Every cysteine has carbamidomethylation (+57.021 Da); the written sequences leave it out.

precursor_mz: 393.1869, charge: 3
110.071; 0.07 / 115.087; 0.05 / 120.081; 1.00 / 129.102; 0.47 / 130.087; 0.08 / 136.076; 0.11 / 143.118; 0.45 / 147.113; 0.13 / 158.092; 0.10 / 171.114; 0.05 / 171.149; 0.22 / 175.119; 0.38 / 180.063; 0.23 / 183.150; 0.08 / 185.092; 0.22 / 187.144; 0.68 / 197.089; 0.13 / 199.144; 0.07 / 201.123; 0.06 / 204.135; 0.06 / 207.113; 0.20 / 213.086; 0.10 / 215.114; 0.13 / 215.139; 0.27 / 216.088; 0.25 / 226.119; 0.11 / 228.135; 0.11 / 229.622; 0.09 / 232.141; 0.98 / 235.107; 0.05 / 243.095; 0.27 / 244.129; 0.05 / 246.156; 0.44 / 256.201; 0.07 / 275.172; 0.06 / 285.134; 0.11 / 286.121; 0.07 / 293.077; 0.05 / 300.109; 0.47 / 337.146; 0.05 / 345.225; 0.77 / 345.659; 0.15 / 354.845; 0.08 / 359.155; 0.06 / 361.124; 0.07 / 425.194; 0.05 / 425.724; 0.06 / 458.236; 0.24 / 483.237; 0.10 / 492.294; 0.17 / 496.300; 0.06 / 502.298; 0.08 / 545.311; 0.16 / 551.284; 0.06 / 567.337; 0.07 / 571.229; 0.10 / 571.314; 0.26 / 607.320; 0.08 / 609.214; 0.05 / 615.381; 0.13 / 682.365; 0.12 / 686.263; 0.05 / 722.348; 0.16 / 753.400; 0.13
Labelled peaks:
120.08  Imm-F
158.09  y1-NH3
175.12  y1
185.09  a2
213.09  b2
215.11  y2-NH3
232.14  y2
286.12  b5^2
345.23  y3
354.85  y9^3
359.16  int. DKD
425.72  y7^2
483.24  y8^2
492.29  y4
607.32  y5
686.26  b6
722.35  y6
Sequence: DPDKDDFLGR - 0.99
PTMs: none
Elemental formula: C50H76N14O19
Backbone bonds with an ion: 9 of 9
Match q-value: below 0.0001
Observed mass: 1176.539 Da
Order not shown by the fragments: none

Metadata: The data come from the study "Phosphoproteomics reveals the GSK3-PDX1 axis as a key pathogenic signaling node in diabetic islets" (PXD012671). The study's record names Homo sapiens and Mus musculus. Recorded for this sample: material: pancreatic islets. The protease used was trypsin. Acquired on Q Exactive with HCD.